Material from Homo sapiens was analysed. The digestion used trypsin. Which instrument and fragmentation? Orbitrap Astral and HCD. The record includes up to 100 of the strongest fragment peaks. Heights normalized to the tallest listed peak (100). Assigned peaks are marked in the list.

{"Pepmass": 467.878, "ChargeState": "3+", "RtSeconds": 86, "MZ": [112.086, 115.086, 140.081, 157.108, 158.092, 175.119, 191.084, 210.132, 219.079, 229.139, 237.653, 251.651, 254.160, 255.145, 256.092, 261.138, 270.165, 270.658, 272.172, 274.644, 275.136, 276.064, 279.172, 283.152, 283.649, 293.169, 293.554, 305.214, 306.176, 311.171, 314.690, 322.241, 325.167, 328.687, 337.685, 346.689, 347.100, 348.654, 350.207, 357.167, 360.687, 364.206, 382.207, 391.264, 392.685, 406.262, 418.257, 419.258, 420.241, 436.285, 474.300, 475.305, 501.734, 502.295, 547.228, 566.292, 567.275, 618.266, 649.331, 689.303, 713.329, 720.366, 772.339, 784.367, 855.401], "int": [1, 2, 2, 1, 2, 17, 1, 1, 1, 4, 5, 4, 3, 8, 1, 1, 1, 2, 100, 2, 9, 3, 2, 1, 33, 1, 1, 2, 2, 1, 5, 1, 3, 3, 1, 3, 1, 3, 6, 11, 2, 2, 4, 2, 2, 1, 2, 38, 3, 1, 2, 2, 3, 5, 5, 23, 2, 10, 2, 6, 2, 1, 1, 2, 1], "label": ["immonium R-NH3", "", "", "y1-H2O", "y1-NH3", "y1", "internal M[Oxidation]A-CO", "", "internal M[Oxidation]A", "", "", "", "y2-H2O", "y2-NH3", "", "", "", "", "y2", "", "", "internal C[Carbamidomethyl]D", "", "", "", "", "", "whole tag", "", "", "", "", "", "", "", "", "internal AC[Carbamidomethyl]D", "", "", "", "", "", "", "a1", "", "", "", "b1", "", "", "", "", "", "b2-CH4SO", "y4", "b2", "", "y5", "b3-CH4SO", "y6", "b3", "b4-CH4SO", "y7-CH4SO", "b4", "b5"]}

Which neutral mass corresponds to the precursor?
1400.612 Da [(m/z − 1.00728) × 3].

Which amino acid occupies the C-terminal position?
Arginine, symbol R.

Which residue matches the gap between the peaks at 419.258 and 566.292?
The spacing comes out at 147.034. That corresponds to methionine (M) with oxidation, residue mass 147.035.

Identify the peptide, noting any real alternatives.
{"[TMTpro]-NM[Oxidation]M[Oxidation]AAC[Carbamidomethyl]DPR": 0.99}

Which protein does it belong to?
Tubulin beta-3 chain (TUBB3, Q13509), residues 298 to 306 (shared; other genes: 8).

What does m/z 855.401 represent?
The peak at m/z 855.401 comes from b5, that is, the first 5 residues (NMMAA), charge 1+.

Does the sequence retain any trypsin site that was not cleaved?
No.

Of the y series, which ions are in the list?
y1, y2, y4, y5 and y6.